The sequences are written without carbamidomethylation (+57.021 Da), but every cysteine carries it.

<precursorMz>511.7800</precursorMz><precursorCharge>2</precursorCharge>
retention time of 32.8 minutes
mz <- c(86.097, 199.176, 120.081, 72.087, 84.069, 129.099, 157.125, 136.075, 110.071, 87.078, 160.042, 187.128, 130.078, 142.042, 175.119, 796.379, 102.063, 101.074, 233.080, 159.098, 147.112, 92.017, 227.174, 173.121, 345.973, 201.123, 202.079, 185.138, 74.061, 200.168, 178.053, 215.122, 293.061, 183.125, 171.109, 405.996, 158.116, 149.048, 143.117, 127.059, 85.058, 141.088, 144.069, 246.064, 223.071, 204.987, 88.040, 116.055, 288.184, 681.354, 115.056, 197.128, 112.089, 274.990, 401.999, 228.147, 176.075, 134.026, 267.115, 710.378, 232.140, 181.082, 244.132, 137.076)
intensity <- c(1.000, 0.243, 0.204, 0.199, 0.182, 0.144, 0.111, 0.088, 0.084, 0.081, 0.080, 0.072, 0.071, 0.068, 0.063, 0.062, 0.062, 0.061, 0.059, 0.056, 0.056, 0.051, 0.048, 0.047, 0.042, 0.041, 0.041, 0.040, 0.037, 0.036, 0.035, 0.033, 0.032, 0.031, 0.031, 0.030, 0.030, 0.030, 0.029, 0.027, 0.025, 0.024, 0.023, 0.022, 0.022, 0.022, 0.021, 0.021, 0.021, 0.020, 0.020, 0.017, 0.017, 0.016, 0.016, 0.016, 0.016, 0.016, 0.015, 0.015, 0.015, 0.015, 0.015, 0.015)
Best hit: LIDFSNSVK
Conf.: very likely
PTMs: none | Error: +1.0 ppm | Bonds covered: 3 of 8 | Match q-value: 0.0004 | From protein: Plastin-3 (Pls3, B1AX58) | Species: Mus musculus | Precursor neutral mass: 1021.545 Da | Residues the ladder does not order: F4-V8
Assignments: 147.112 is y1 | 681.354 is y6 | 796.379 is y7 | 227.174 is b2 | 86.097 is imm. L/I | 88.040 is imm. D | 120.081 is imm. F

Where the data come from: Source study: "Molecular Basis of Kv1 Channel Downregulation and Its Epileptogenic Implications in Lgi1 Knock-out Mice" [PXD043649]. The sample analysed here came from Mus musculus. Conditions of this sample: extract: anti-Kv1.2 immunoprecipitate (CHAPS-solubilised). The protease here was trypsin. Instrument of acquisition: Q Exactive.